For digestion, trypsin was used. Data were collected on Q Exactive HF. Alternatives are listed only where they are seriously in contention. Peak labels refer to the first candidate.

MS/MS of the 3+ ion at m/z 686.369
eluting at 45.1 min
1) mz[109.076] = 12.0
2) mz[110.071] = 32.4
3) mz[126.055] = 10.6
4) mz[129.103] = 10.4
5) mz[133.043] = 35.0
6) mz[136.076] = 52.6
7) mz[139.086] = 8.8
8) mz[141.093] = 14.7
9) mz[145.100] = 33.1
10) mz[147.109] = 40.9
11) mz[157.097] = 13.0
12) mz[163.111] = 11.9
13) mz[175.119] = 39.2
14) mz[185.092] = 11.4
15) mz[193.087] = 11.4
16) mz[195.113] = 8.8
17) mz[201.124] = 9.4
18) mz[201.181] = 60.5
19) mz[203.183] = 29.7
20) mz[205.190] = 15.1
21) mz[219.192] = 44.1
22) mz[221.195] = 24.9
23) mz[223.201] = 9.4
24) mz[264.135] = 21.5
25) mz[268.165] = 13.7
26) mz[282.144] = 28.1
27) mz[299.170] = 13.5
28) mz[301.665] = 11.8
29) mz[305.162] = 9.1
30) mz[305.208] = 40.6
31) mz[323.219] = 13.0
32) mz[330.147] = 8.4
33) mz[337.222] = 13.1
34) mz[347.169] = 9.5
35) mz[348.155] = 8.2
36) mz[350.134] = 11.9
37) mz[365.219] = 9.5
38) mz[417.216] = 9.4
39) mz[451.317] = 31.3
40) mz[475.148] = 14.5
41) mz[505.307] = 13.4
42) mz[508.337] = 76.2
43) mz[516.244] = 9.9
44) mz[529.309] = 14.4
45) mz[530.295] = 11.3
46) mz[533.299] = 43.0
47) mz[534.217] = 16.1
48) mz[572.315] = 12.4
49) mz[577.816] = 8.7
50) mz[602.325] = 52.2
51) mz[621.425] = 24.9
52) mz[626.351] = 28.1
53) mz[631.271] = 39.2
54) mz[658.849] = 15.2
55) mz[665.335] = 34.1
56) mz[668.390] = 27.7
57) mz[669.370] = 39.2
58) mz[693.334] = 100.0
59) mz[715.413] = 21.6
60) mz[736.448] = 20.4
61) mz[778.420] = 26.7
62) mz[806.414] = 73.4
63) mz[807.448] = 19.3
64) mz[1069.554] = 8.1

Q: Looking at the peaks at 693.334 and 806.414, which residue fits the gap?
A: Difference 113.080, in line with leucine or isoleucine (L/I) (residue mass 113.084).

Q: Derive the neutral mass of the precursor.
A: A neutral mass of 2056.085 Da follows from (m/z − 1.00728) × 3.

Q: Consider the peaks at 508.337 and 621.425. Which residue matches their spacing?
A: Gap of 113.088 observed, consistent with residue mass 113.084 for leucine or isoleucine (L/I).

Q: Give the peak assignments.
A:
| m/z | ion |
|---|---|
| 133.043 | immonium C(cam) |
| 136.076 | immonium Y |
| 264.135 | internal-PPS-H2O |
| 282.144 | internal-PPS |
| 330.147 | internal-PSY-H2O |
| 348.155 | internal-PSY |
| 350.134 | internal-YAD |
| 451.317 | y1 |
| 505.307 | a2 |
| 508.337 | y2 |
| 516.244 | internal-PPSYA |
| 533.299 | b2 |
| 534.217 | internal-PSYAD |
| 577.816 | y8^2+ |
| 621.425 | y3 |
| 626.351 | y9^2+ |
| 631.271 | internal-PPSYAD |
| 665.335 | a3 |
| 693.334 | b3 |
| 736.448 | y4 |
| 778.420 | a4 |
| 806.414 | b4 |
| 1069.554 | b7-H2O |

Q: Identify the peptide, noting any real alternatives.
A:
  (itraq8)-PMC(cam)IPPSYADLGK(itraq8) 0.99

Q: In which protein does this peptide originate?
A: Non-selective voltage-gated ion channel VDAC2 (A0A8C2S1U4), residues 77 to 89 (not unique: other genes encoding it, 4).

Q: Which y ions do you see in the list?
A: y1, y2, y3, y4, y8 and y9.